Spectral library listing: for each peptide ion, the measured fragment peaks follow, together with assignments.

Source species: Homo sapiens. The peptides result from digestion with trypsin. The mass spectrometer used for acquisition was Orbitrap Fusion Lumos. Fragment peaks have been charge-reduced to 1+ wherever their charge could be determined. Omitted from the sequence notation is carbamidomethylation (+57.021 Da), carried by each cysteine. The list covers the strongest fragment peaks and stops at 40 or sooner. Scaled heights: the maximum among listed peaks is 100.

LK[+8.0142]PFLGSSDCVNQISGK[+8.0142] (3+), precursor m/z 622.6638
120.081: 2% "imm F"
129.102: 2%
133.043: 2% "imm C(cam)"
136.076: 2%
137.116: 14% "y1-H2O"
155.127: 3% "y1"
167.093: 2%
169.133: 2%
185.127: 2%
197.128: 3%
199.180: 4%
212.148: 2% "y2"
227.175: 2%
245.129: 2%
250.200: 3% "b2"
299.181: 8% "y3"
412.265: 3% "y4"
451.278: 4%
524.811: 3%
540.323: 2% "y5"
654.367: 17% "y6"
704.326: 2%
753.437: 8% "y7"
833.480: 2%
901.550: 3%
913.458: 5% "y8"
953.516: 4% "b9"
1022.543: 2%
1028.487: 2% "y9"
1044.512: 3%
1050.627: 3%
1113.549: 4% "b10"
1244.636: 36%
1244.737: 100%
1259.576: 2% "y12"
1595.715: 3%
1599.772: 2%
1616.787: 7% "y15"
1639.752: 16%
1670.857: 4%
Estimated probability: 99%